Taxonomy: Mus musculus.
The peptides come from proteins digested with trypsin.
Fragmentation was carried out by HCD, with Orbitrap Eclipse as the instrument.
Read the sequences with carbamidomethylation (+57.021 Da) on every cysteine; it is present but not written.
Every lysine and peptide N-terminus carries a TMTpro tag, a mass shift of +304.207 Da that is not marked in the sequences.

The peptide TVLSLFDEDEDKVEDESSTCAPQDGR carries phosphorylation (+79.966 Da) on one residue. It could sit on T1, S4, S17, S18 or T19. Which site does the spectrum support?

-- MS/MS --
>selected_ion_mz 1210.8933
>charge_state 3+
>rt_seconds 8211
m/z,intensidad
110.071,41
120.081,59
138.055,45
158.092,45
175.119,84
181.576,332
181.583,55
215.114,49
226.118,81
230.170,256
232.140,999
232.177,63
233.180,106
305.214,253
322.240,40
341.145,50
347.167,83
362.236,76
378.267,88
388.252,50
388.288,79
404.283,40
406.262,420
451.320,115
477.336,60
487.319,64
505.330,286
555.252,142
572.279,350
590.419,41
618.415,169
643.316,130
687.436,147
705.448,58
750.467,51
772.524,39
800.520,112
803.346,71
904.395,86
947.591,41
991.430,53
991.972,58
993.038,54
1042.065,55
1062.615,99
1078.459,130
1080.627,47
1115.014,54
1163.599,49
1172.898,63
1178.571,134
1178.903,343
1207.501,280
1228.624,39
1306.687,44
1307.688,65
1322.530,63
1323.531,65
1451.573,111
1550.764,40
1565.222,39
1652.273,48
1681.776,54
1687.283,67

S4, not T1, is consistent with b1 at 406.262, b2 at 505.330 and b3 at 618.415. Localization to S4 is in line with y10 at 1078.459, y11 at 1207.501 and y13 at 1451.573; localization to S17 is not. There is a fit between y10 at 1078.459, y11 at 1207.501 and y13 at 1451.573 and S4, and none between y10 at 1078.459, y11 at 1207.501 and y13 at 1451.573 and S18. Site = S4; peptide = TVLS(ph)LFDEDEDKVEDESSTCAPQDGR.

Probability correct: 99%
Ion assignments: 232.140 y2; 406.262 b1; 572.279 y5; 505.330 b2; 1207.501 y11; 305.214 tag ion; 618.415 b3; 687.436 b4-H3PO4; 555.252 y5-NH3; 1078.459 y10; 643.316 y6; 800.520 b5-H3PO4; 1451.573 y13; 1062.615 b7-H3PO4; 378.267 a1; 904.395 y8; 175.119 y1; 347.167 y3; 226.118 internal PQ; 803.346 y7; 1307.688 b9-H3PO4 iso1; 1323.531 y12 iso1; 487.319 b2-H2O; 1322.530 y12; 477.336 a2; 120.081 imm F; 991.972 y15²⁺; 991.430 y9; 341.145 internal PQD; 215.114 y2-NH3; 1163.599 b15-H3PO4²⁺; 158.092 y1-NH3; 1306.687 b9-H3PO4; 947.591 b6-H3PO4; 590.419 a3; 1550.764 b11-H3PO4